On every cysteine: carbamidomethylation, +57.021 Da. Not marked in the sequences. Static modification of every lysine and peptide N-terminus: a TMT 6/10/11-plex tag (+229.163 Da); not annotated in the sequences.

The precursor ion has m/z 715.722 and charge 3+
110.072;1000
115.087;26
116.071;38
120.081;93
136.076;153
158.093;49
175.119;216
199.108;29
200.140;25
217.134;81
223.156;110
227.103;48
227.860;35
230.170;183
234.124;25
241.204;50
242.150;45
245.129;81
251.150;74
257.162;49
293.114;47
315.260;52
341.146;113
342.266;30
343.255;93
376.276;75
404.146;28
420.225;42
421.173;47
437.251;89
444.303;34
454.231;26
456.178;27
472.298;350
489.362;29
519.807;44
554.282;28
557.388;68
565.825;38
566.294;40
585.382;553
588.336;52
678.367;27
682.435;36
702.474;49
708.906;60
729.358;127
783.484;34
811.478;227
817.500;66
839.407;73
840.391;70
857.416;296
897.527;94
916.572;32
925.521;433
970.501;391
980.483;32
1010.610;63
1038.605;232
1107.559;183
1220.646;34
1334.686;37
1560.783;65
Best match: IELPENLHIQYEYVR
Confidence in the match: 0.99
Mods: only the fixed ones
Labelled peaks: imm H 110.07, b(3) 585.38, b(6) 925.52, y(7) 970.50, b(2) 472.30, y(6) 857.42, b(7) 1038.61, b(5) 811.48, y(1) 175.12, y(8) 1107.56, intact tag 230.17, imm Y 136.08, y(5) 729.36, internal PEN 341.15, internal LH-28 223.16, a(6) 897.53, b(1) 343.26, y(3) 437.25, internal LH 251.15, y(6)-18 839.41, y(6)-17 840.39, a(3) 557.39, y(12) 1560.78, a(7) 1010.61, b(10)^2 708.91, b(8)^2 588.34, a(1) 315.26, y(1)-17 158.09, y(2)-17 257.16, internal PE 227.10, internal YE 293.11, internal QYE 421.17, internal IQ 242.15, y(3)-17 420.23, y(4) 566.29, y(10) 1334.69, b(4) 682.44, a(5) 783.48, y(9) 1220.65, a(2) 444.30, internal PE-28 199.11, y(8)^2 554.28, internal YEY 456.18, internal LPEN 454.23

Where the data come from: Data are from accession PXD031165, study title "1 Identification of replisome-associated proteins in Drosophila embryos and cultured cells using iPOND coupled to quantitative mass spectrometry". Sampled organism(s): Drosophila melanogaster. Sample details: extract: iPOND streptavidin pull-down of EdU-labelled nascent chromatin; multiplexed conditions: EdU pulse and thymidine chase replicates. The proteins had been digested by trypsin. Method used for fragmentation: HCD.